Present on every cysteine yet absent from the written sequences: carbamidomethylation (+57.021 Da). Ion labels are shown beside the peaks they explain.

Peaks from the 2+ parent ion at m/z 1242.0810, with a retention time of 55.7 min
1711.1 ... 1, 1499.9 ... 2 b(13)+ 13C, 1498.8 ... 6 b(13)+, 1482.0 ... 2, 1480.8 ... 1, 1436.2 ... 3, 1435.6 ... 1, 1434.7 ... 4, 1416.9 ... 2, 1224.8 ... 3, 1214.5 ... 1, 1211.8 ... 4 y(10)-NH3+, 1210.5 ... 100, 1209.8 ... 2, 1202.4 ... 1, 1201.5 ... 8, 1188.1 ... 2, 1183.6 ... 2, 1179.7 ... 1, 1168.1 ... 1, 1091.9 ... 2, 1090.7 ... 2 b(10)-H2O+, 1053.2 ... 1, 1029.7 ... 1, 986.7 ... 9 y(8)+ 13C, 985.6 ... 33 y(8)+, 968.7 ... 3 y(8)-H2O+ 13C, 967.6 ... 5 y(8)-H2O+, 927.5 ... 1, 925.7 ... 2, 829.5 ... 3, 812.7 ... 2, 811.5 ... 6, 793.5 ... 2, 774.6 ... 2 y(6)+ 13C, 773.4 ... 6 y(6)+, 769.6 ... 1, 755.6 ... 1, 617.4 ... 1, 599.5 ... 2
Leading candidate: ILAQMTGTEYM[+15.9949]QDPDEEALRR
Confidence: toss-up, 55%
Also possible: ILAQM[+15.9949]TGTEYMQDPDEEALRR (long shot, 5%)
Neutral mass: 2482.147 Da

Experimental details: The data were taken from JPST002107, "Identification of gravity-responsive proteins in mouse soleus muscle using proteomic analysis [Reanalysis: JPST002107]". Material from Mus musculus was analysed. Recorded for this sample: strain: C57BL/6J; material: soleus muscle; treatment: hypergravity. The digesting enzyme was trypsin. Acquired on LTQ Orbitrap Elite. MS2 resolution: low (0.5 m/z tolerance).